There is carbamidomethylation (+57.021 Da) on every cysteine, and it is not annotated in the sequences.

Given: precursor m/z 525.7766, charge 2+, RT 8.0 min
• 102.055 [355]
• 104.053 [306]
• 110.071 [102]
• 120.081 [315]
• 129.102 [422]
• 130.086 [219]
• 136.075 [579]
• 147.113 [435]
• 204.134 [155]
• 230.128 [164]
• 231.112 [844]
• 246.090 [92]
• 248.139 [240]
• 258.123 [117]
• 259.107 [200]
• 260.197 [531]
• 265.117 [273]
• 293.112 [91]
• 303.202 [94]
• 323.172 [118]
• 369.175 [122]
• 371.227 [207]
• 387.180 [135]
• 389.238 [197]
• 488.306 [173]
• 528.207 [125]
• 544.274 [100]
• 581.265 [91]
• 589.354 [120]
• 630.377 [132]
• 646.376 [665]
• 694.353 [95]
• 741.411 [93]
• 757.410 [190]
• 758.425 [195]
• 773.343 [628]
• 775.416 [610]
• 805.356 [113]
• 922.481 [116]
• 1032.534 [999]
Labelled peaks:
immonium E	102.055
immonium F	120.081
y1-H2O	129.102
y1-NH3	130.086
y1	147.113
a2	248.139
b2-H2O	258.123
b2-NH3	259.107
y2	260.197
y3-H2O	371.227
y3	389.238
y4	488.306
y5	589.354
y6	646.376
y7-H2O	757.410
b7-H2O	773.343
y7	775.416
y8	922.481
Proposed sequence: QFEGTVEIK (confident)
Elemental formula: C47H75N11O16 | Precursor mass error: -0.6 ppm | Precursor neutral mass: 1049.539 Da | Order not shown by the fragments: none

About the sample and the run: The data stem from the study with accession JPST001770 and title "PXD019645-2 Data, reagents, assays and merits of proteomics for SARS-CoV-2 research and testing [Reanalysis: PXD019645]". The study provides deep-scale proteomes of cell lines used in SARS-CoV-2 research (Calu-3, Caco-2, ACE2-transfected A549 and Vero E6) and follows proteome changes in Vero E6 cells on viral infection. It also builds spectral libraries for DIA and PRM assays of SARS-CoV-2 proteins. Protease for the digest: trypsin. These spectra were measured on Orbitrap Fusion Lumos.